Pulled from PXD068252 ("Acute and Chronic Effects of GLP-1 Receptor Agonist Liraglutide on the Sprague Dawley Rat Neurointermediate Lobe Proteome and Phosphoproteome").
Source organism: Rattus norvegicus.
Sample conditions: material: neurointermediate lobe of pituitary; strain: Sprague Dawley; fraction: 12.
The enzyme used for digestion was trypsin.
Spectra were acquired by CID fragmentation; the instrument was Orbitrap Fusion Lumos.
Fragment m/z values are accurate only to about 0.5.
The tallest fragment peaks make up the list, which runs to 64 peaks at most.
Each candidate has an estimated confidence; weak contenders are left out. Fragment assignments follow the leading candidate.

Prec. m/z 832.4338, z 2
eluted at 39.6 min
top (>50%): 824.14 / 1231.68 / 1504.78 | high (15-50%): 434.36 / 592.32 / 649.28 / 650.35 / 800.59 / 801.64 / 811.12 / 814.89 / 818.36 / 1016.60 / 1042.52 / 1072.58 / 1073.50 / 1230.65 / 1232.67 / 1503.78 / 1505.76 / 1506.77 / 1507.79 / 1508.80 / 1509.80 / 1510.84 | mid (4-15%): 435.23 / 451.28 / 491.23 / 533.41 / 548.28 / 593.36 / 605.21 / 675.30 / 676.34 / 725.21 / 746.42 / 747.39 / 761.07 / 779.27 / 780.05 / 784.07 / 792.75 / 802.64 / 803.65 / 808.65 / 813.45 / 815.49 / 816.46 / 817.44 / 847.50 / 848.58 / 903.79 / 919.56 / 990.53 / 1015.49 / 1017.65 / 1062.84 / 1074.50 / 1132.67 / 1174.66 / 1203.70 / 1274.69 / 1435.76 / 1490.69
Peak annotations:
434.36	b1
435.23	b1+i
491.23	b2
533.41	y5
592.32	b3
593.36	b3+i
649.28	b4
650.35	b4+i
675.30	y7
746.42	y8 or b5
817.44	b6
847.50	y9
1015.49	y11
1042.52	b9-H2O
1072.58	y12
1174.66	a11
1230.65	y14
Matches:
1) [TMTpro]-EGTGPATAAAAASER 99%
Theoretical neutral mass: 1662.8498 Da; Bond coverage: 7 of 14; From protein: Protein mono-ADP-ribosyltransferase PARP12 (Parp12, A6IET7); Position in protein: 56-70; Taxon: Rattus norvegicus; Order taken from the database: P5-A6, T7-A8, A11-R15